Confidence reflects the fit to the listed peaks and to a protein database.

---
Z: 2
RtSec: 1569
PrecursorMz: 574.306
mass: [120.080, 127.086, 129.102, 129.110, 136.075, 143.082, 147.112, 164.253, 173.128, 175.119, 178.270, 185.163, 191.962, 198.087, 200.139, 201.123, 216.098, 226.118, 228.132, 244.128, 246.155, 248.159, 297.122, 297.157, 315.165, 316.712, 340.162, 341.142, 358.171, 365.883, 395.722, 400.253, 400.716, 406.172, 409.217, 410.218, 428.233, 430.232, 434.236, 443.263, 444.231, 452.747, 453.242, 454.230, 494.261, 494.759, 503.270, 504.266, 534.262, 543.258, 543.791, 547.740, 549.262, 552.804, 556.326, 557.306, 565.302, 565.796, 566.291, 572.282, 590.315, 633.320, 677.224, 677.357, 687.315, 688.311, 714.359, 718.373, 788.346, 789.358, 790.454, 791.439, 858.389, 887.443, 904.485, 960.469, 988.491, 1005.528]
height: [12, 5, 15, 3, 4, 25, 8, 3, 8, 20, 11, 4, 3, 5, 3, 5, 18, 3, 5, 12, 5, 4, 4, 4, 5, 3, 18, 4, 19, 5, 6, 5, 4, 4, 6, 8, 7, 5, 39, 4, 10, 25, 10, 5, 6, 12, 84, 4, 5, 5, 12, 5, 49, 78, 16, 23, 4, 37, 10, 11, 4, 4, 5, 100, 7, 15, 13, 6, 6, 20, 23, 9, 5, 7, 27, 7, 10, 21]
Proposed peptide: [Carbamyl]-VTNIKDGTTR
ID confidence: 75%
Next best: nothing close
Observed mass: 1146.597 Da
Ions assigned:
- 175.119: y1
- 434.236: y4
- 549.262: y5
- 677.357: y6
- 790.454: y7
- 395.722: y7++
- 904.485: y8
- 452.747: y8++
- 1005.528: y9
- 503.270: y9++
- 143.082: b1
- 244.128: b2
- 358.171: b3
- 444.231: y8-NH3++
- 988.491: y9-NH3
- 494.261: y9-H2O++
- 494.759: y9-NH3++
- 226.118: b2-H2O
- 340.162: b3-H2O
- 341.142: b3-NH3
- 453.242: b4-H2O
- 454.230: b4-NH3
- 565.302: precursor-H2O++
- 565.796: precursor-NH3++
- 198.087: internal TN-H2O
- 200.139: internal NI-CO
- 216.098: internal TN
- 228.132: internal NI

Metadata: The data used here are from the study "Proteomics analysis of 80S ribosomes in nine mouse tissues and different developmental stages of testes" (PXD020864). Sample from Mus musculus. Conditions of this sample: material: liver; time: adult; extract: 80S ribosome (monosome) proteins. Digested with trypsin. Peptides were fragmented with HCD and the spectra were recorded on Orbitrap Fusion Lumos.